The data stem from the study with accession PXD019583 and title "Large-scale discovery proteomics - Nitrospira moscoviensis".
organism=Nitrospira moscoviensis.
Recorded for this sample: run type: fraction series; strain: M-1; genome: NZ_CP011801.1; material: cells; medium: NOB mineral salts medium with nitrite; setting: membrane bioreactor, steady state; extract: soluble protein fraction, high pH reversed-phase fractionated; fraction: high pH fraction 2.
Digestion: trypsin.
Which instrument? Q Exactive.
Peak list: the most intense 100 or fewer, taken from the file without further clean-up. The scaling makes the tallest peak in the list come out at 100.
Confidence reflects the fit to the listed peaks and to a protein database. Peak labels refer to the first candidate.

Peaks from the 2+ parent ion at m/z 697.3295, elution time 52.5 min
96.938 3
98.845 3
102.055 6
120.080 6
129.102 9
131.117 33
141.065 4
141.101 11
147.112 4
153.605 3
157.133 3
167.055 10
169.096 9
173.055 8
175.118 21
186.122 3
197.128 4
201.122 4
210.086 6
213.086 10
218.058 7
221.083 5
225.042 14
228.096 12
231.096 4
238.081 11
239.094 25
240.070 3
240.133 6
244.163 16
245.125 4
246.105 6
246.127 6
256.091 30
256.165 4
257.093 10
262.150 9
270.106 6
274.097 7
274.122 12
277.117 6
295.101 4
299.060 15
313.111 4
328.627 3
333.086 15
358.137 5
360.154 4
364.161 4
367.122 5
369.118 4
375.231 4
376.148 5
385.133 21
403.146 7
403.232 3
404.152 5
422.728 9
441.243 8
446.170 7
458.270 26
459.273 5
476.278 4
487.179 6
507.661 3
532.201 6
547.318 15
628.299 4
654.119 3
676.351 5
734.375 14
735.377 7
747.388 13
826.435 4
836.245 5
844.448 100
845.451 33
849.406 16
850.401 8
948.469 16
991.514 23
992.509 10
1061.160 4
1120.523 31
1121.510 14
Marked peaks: [(175.118, "y1 +R"), (262.150, "y2 +S"), (375.231, "y3 +I"), (476.278, "y4 +T"), (547.318, "y5 +A"), (676.351, "y6 +E"), (747.388, "y7 +A"), (844.448, "y8 +P"), (422.728, "y8++"), (991.514, "y9 +F"), (173.055, "b2 +DG"), (274.097, "b3 +T"), (403.146, "b4 +E"), (245.125, "y2-NH3"), (458.270, "y4-H2O"), (826.435, "y8-H2O"), (256.091, "b3-H2O"), (385.133, "b4-H2O"), (532.201, "b5-H2O"), (246.105, "a3"), (141.101, "PA-CO internal"), (169.096, "PA internal"), (201.122, "IS internal"), (213.086, "TE-H2O internal"), (231.096, "TE internal"), (277.117, "EF internal"), (102.055, "imm(E)"), (120.080, "imm(F)"), (257.093, "b3-H2O iso1"), (459.273, "y4-H2O iso1"), (845.451, "y8 iso1"), (992.509, "y9 iso1")]
Interpretation: DGTEFPAEATISR, very high
Modified residues: none
Error: -5.5 ppm
Cleavages seen: 11 of 12
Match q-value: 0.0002
Organism: Nitrospira moscoviensis